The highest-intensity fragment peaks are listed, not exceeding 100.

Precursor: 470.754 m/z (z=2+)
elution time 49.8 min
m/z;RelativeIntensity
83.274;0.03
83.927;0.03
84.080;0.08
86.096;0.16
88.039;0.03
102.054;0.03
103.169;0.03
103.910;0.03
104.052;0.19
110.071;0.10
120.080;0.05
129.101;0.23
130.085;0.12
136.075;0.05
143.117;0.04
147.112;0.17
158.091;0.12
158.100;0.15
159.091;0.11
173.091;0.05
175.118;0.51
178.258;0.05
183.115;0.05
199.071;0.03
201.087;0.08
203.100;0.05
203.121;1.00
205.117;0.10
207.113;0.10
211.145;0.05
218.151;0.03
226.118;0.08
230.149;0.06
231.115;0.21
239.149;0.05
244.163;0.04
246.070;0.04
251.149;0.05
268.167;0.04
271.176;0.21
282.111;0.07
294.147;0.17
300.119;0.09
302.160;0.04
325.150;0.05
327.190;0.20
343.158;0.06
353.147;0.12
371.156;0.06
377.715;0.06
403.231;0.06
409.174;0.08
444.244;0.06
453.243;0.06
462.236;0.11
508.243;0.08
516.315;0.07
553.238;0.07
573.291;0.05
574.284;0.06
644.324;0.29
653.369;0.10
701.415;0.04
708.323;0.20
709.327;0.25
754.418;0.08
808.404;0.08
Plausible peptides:
- WTHLANAK, confident, 98%
Mods: none; Calculated mass: 939.4926 Da; Neutral mass: 939.493 Da
Labelled peaks: 84.080: Imm-K-NH3; 86.096: Imm-L/I; 110.071: Imm-H; 129.101: y1-H2O; 130.085: y1-NH3; 147.112: y1; 159.091: Imm-W; 218.151: y2; 327.190: y6^2; 377.715: y7^2; 403.231: y4; 462.236: prec-NH3^2; 516.315: y5; 653.369: y6; 754.418: y7

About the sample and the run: Sample conditions: organism: Saccharomyces cerevisiae. The proteins had been digested by trypsin. Fragmentation: HCD.